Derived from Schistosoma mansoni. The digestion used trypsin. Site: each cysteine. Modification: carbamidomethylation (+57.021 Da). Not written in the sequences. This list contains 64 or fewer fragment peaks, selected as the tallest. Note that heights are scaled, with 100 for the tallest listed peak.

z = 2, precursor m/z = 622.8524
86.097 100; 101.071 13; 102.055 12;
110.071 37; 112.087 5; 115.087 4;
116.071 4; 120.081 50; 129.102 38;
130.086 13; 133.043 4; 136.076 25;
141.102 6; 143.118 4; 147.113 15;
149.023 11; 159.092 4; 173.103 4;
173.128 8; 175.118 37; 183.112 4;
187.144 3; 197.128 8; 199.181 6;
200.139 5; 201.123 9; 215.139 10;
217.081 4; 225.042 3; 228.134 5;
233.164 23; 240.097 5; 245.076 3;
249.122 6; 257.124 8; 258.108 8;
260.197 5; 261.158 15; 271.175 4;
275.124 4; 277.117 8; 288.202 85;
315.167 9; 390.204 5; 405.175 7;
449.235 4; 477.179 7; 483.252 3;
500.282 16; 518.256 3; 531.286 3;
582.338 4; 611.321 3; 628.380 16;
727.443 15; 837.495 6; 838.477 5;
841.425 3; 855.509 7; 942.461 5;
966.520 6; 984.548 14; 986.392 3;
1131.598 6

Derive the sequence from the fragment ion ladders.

The precursor ion at m/z 622.8524 carries charge 2+, so its neutral mass is 1243.690 Da.

Take water plus a proton (19.018) as the start and read the y series from the C-terminus:
y1 175.118: +156.100 = R
y2 288.202: +113.084 = L/I
y4 500.282: +212.080 = a gap that may be D + P (this step gives no order)
y5 628.380: +128.098 = K
y6 727.443: +99.063 = V
y7 855.509: +128.066 = Q
y8 984.548: +129.039 = E
y9 1131.598: +147.050 = F
From the final y ion to the whole peptide (MH+): 113.10 = L/I

We read the b series from the N-terminus, starting from a proton (1.007):
b2 261.158: +260.151 = a gap that may be F + L/I (this step gives no order)
b3 390.204: +129.046 = E
b4 518.256: +128.052 = Q

So far the sequence reads LFEQVK<212.080>LR, with masses in place of the unread parts. I and L are not distinguished.

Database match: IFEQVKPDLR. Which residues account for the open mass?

212.080 = PD (calculated 212.080)
The peptide's calculated mass is 1243.692 Da.

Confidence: secure
Explained peaks:
- 86.10: imm(L/I)
- 288.20: y2
- 120.08: imm(F)
- 175.12: y1
- 233.16: a2
- 628.38: y5
- 500.28: y4
- 261.16: b2
- 727.44: y6
- 984.55: y8
- 101.07: imm(Q)
- 102.06: imm(E)
- 258.11: internal EQ
- 277.12: internal FE
- 405.18: internal FEQ
- 855.51: y7
- 249.12: internal FE-28
- 837.50: y7-18
- 1131.60: y9
- 966.52: y8-18
- 240.10: internal EQ-18
- 838.48: y7-17
- 200.14: internal QV-28
- 112.09: imm(R-17)
- 390.20: b3
- 228.13: internal QV
- 271.18: y2-17
- 483.25: y4-17
- 518.26: b4